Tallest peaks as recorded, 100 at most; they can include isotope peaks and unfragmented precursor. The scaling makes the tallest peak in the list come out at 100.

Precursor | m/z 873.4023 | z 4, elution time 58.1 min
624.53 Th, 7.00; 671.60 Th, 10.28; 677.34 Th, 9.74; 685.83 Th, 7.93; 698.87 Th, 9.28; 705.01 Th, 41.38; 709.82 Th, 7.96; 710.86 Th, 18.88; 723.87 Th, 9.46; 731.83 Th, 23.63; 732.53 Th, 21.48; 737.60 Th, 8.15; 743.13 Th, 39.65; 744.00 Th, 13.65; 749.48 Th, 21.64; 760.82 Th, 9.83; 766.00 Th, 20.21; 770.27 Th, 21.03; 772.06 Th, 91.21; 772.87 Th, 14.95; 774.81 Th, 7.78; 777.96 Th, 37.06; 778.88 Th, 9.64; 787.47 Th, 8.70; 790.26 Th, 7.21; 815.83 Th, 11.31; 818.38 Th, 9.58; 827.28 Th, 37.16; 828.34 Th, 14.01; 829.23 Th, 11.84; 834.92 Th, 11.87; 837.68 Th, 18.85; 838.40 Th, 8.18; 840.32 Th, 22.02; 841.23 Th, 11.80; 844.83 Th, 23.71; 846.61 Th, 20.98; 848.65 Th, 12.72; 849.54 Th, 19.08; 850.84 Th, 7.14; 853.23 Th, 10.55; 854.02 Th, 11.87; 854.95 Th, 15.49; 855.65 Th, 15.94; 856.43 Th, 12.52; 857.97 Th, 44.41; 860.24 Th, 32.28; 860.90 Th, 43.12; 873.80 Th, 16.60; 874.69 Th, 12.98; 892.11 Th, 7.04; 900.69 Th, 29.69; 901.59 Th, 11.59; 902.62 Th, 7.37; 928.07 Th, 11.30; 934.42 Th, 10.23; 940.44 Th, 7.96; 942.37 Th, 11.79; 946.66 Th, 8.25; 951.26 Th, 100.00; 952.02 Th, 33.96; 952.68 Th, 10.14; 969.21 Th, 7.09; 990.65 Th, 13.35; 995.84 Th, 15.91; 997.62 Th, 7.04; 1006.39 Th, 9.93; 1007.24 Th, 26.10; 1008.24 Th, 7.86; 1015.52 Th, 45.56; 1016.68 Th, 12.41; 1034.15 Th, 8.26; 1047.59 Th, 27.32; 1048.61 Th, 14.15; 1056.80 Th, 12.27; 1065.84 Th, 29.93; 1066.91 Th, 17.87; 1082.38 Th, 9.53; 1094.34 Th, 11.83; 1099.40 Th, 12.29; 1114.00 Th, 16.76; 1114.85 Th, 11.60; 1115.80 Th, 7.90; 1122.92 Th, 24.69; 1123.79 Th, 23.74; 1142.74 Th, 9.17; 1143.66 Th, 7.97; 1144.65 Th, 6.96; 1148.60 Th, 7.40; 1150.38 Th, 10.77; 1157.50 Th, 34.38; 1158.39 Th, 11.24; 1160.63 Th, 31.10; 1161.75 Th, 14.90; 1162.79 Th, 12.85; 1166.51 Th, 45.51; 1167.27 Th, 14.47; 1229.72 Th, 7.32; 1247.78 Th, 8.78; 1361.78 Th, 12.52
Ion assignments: {"685.83": "y12 2+", "777.96": "y21 3+", "827.28": "y15 2+", "846.61": "b15 2+", "900.69": "y16 2+", "951.26": "y17 2+", "1047.59": "b9", "1048.61": "b9 M+1", "1160.63": "b10", "1161.75": "b10 M+1", "1166.51": "y21 2+", "1229.72": "b11-H2O", "1361.78": "b12"}
Ranked matches: {"VPYEWSLDGISNTQTM(ox)NPASLGHDDEERANK": 0.85}
Modifications: oxidation on M16 | Formula: C147H224N42O55S | Mass error: +1.7 ppm | Intensity explained: 22% | Bond coverage: 7 of 30 | Protein: Formate acetyltransferase (SAMN02745229_02783, A0A1M5ZWD1) | Position in protein: 662-692 | Organism: Butyrivibrio fibrisolvens | Neutral mass: 3489.580 Da

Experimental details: Proteolytic enzyme: trypsin. The spectra were recorded with CID fragmentation. Fragments were measured at unit resolution, so match them within 0.5 m/z.